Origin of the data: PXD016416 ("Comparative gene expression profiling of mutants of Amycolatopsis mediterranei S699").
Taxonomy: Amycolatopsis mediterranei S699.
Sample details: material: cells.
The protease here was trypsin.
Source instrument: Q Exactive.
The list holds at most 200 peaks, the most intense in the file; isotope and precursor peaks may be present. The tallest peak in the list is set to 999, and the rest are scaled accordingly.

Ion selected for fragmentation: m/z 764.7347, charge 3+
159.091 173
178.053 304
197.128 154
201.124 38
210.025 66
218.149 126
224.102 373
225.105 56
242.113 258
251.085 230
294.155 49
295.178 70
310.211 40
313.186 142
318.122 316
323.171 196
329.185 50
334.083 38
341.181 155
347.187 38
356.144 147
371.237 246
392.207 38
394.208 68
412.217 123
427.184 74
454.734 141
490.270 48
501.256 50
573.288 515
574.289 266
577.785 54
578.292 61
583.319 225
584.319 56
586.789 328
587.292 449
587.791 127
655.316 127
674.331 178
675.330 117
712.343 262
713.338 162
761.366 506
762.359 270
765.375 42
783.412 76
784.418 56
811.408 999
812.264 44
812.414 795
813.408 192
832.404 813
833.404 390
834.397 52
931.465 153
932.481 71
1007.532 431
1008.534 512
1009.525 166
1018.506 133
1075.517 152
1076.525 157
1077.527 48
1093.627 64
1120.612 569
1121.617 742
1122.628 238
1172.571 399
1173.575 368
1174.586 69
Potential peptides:
1) DLFAAHGVPVLPGSVASTPEEAK [almost certain]
Modifications: none
Error: +1.1 ppm
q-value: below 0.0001
Protein's organism: Amycolatopsis mediterranei
Observed mass: 2291.182 Da
Fragment assignments:
- 218.149: y(2)
- 347.187: y(3)
- 573.288: y(5)
- 674.331: y(6)
- 761.366: y(7)
- 832.404: y(8)
- 931.465: y(9)
- 1018.506: y(10)
- 1075.517: y(11)
- 1172.571: y(12)
- 586.789: y(12)^2
- 655.316: b(6)
- 712.343: b(7)
- 811.408: b(8)
- 454.734: b(9)^2
- 1007.532: b(10)
- 1120.612: b(11)
- 329.185: y(3)-18
- 577.785: y(12)-18^2
- 201.124: a(2)
- 783.412: a(8)
- 197.128: VP internal
- 224.102: PGS-18 internal
- 242.113: PGS internal
- 294.155: HGV internal
- 310.211: PVL internal
- 341.181: PGSV internal
- 356.144: PEE internal
- 412.217: PGSVA internal
- 427.184: PEEA internal
- 225.105: PGS-18 internal+i
- 574.289: y(5)+i
- 578.292: y(12)-18^2+i
- 587.292: y(12)^2+i
- 587.791: y(12)^2+2i
- 675.330: y(6)+i
- 784.418: a(8)+i
- 812.414: b(8)+i
- 833.404: y(8)+i
- 1008.534: b(10)+i
- 1076.525: y(11)+i
- 1077.527: y(11)+2i
- 1121.617: b(11)+i
- 1122.628: b(11)+2i
- 1173.575: y(12)+i
- 1174.586: y(12)+2i